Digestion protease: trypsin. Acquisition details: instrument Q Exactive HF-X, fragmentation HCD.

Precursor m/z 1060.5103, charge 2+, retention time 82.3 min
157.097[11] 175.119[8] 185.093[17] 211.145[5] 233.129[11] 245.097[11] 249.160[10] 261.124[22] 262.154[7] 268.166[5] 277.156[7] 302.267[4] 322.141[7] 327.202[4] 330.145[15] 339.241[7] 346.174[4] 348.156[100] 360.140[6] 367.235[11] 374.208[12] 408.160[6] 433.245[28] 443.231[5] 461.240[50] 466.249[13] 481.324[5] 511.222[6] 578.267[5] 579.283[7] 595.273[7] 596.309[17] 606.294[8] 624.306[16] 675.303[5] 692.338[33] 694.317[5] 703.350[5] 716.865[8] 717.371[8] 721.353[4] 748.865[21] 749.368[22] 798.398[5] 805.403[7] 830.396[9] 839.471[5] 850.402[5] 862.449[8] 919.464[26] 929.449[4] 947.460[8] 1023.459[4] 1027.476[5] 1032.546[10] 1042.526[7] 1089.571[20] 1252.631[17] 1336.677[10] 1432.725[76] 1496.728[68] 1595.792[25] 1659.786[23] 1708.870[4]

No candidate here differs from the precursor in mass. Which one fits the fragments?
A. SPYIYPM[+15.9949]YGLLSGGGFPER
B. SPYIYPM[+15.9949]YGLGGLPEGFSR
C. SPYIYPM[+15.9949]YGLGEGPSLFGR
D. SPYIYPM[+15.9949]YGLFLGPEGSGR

(B)

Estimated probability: 0.99
Fragment annotation:
175.119	y1
262.154	y2
692.338	y6
862.449	y8
919.464	y9
1032.546	y10
1089.571	y11
1252.631	y12
1496.728	y14
748.865	y14(2+)
1659.786	y15
830.396	y15(2+)
185.093	b2
348.156	b3
461.240	b4
624.306	b5
721.353	b6
675.303	y6-NH3
1432.725	y14-CH4SO
716.865	y14-CH4SO(2+)
1595.792	y15-CH4SO
798.398	y15-CH4SO(2+)
1708.870	y16-CH4SO
330.145	b3-H2O
443.231	b4-H2O
606.294	b5-H2O
703.350	b6-H2O
157.097	a2
433.245	a4
596.309	a5
211.145	int. LP
233.129	int. PY-CO
245.097	int. PM[+15.9949]
249.160	int. YI-CO
261.124	int. PY
268.166	int. GLP
277.156	int. YI
374.208	int. PYI
408.160	int. YPM[+15.9949]
578.267	int. PM[+15.9949]YGL
717.371	y14-CH4SO(2+)+i
749.368	y14(2+)+i